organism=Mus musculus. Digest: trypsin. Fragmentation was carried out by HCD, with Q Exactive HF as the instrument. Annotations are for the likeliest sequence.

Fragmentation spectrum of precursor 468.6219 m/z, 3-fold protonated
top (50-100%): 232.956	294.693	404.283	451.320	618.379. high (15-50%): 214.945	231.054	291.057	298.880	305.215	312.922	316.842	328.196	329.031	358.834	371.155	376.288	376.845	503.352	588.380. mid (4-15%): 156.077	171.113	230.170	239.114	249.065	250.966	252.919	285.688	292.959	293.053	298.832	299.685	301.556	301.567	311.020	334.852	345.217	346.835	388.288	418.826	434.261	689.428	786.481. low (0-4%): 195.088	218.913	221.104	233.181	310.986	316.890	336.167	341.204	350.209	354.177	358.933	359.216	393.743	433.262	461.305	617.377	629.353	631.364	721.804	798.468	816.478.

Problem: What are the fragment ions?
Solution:
451.320 y_1 +K(tmtpro)
588.380 y_2 +H
294.693 y_2^2
689.428 y_3 +T
345.217 y_3^2
786.481 y_4 +P
393.743 y_4^2
404.283 b_1 +(tmtpro)-V
503.352 b_2 +V
618.379 b_3 +D
816.478 b_5 +PT
798.468 b_5-18
376.288 a_1
221.104 int(TH-18)
239.114 int(TH)
336.167 int(PTH)
305.215 tag ion

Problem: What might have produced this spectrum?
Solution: (tmtpro)-VVDPTHK(tmtpro)
Reliability: high